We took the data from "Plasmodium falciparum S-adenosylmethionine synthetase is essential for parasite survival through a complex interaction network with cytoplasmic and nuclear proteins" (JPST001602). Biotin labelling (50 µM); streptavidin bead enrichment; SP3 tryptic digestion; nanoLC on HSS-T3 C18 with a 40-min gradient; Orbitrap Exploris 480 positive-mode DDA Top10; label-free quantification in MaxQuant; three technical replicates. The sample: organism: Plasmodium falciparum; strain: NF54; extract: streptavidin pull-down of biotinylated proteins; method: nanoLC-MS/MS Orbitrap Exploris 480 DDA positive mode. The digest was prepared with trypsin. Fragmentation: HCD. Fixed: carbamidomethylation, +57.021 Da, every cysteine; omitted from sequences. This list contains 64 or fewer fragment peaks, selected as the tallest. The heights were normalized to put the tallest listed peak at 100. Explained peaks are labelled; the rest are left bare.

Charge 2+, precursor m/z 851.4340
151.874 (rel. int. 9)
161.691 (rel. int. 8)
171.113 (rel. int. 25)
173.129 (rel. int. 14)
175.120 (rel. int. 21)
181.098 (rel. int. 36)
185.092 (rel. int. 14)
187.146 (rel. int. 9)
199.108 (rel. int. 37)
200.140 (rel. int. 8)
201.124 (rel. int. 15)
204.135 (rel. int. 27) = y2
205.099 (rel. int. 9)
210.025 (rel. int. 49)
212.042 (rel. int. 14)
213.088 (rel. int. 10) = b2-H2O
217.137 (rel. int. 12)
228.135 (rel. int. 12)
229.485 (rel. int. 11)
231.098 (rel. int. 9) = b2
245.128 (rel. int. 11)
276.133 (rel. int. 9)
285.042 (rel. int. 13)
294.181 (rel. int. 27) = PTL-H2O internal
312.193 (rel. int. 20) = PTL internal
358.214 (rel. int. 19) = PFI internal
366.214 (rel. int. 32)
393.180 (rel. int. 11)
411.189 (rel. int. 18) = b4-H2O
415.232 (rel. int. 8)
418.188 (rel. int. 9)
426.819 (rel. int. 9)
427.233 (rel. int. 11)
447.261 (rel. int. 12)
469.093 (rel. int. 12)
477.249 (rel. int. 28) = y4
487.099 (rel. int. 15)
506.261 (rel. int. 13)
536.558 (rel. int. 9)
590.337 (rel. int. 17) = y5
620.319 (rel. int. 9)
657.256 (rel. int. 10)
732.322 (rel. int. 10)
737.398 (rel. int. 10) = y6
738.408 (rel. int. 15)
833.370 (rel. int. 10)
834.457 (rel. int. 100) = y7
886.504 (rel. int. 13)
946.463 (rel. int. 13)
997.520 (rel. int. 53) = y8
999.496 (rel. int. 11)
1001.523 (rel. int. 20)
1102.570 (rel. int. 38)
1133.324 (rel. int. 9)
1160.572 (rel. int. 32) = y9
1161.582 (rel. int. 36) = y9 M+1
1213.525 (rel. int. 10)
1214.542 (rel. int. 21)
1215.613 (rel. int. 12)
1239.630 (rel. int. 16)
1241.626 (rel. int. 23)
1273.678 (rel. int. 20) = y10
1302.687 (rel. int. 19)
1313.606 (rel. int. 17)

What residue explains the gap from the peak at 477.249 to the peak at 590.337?
Observed difference: 113.088. Matching residue: leucine or isoleucine (L/I). Residue mass: 113.084.

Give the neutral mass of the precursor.
Using (m/z − 1.00728) × 2, the mass is 1700.853 Da.

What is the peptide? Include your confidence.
{"ETPTLYYPFICIGK": 0.99}

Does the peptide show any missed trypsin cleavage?
Missed sites: 0.

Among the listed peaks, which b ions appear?
b2.

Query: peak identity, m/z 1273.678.
For m/z 1273.678, the assignment is y10: the last 10 residues (LYYPFICIGK), charge 1+.

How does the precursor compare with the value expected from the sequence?
The calculated value is m/z 851.4315, and the resulting error is +3.0 ppm.